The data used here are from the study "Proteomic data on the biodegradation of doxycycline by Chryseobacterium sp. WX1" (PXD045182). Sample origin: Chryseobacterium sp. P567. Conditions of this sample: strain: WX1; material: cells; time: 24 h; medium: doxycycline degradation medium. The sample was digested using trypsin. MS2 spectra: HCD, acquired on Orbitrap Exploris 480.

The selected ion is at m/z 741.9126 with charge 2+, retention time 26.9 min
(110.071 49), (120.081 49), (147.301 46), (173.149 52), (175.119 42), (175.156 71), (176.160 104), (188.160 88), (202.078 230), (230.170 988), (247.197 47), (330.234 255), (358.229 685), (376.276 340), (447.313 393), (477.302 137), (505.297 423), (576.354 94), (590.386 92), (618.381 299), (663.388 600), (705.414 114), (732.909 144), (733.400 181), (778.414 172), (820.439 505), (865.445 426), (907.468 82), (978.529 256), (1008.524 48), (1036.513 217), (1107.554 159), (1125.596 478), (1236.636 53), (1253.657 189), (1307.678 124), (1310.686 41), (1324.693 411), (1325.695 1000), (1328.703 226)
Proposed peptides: {"(tmt)-QFISDSEAK(tmt)": 0.99}
Modifications: a TMT 6/10/11-plex tag on the N-terminus and a TMT 6/10/11-plex tag on K9
Calculated monoisotopic mass: 1481.8132 Da
Precursor error: -1.7 ppm
Backbone bonds with an ion: 8 of 8
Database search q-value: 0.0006
Annotated peaks: 120.081 immonium F | 230.170 intact tag | 330.234 a(1) | 358.229 b(1) | 376.276 y(1) | 447.313 y(2) | 477.302 a(2) | 505.297 b(2) | 576.354 y(3) | 590.386 a(3) | 618.381 b(3) | 663.388 y(4) | 705.414 b(4) | 732.909 p-H2O++ | 733.400 p-NH3++ | 778.414 y(5) | 820.439 b(5) | 865.445 y(6) | 907.468 b(6) | 978.529 y(7) | 1008.524 a(7) | 1036.513 b(7) | 1107.554 b(8) | 1125.596 y(8)